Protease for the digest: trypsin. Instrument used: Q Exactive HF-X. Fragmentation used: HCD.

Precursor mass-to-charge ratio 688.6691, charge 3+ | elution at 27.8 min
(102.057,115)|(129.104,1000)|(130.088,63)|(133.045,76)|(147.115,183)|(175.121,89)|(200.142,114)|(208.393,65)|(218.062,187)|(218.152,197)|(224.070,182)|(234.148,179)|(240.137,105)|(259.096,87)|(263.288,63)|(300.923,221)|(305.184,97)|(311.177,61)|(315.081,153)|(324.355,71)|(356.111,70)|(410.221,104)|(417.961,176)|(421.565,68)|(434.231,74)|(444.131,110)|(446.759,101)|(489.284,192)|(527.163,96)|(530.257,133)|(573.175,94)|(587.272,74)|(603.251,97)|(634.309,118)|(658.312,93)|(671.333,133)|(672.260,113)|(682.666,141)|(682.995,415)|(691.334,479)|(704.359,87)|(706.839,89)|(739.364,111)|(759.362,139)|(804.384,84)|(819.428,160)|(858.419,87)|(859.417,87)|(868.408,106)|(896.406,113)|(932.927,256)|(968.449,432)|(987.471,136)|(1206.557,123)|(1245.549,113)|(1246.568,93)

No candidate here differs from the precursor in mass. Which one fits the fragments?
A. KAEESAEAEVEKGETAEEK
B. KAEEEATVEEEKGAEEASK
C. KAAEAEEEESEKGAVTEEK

B fits best.

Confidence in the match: firm, 99%
Ion assignments: 147.12 y(1), 234.15 y(2), 305.18 y(3), 434.23 y(4), 634.31 y(6), 691.33 y(7), 819.43 y(8), 410.22 y(8)++, 1206.56 y(11), 739.36 y(14)++, 868.41 y(16)++, 932.93 y(17)++, 968.45 y(18)++, 200.14 b(2), 587.27 b(5), 658.31 b(6), 759.36 b(7), 858.42 b(8), 987.47 b(9), 1245.55 b(11), 129.10 y(1)-H2O, 130.09 y(1)-NH3, 530.26 y(10)-H2O++, 859.42 y(16)-H2O++, 311.18 b(3)-H2O, 706.84 b(13)-H2O++, 682.67 precursor-H2O+++, 683.00 precursor-NH3+++, 259.10 int EE, 102.06 E immonium